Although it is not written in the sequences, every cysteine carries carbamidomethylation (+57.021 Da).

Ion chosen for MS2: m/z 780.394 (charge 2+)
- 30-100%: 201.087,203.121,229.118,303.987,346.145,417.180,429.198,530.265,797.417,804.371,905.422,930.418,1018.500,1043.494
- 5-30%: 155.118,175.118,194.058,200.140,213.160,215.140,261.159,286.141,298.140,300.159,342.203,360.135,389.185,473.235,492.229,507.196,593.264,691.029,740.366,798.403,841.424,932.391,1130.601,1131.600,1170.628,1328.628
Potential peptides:
#1 AEVEILTPVTFHGM[Oxidation] | 95%
Mods: oxidation on M14; Calculated mass: 1558.7701 Da; Cleavages seen: 8 of 13; Source protein: Retinoid isomerohydrolase (rpe65a, Q6PBW5); Residues: 515-528; Observed mass: 1558.773 Da; Residues the ladder does not order: A1-E2, P8-T10, H12-M14
Ion assignments:
| m/z | ion |
|---|---|
| 804.371 | y7 |
| 905.422 | y8 |
| 1018.500 | y9 |
| 201.087 | b2 |
| 429.198 | b4 |
| 1131.600 | y10 |
| 300.159 | b3 |
| 360.135 | y3 |
| 342.203 | internal VEI |
| 507.196 | y4 |
| 841.424 | y8-CH4SO |

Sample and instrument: The sample was prepared from Danio rerio. Conditions of this sample: material: photoreceptor outer segments (retina); genotype: bbs1 knockout; time: adult, 5 months; extract: sucrose gradient enriched outer segments. Protease used: trypsin. MS2 spectra: HCD, acquired on Q Exactive HF.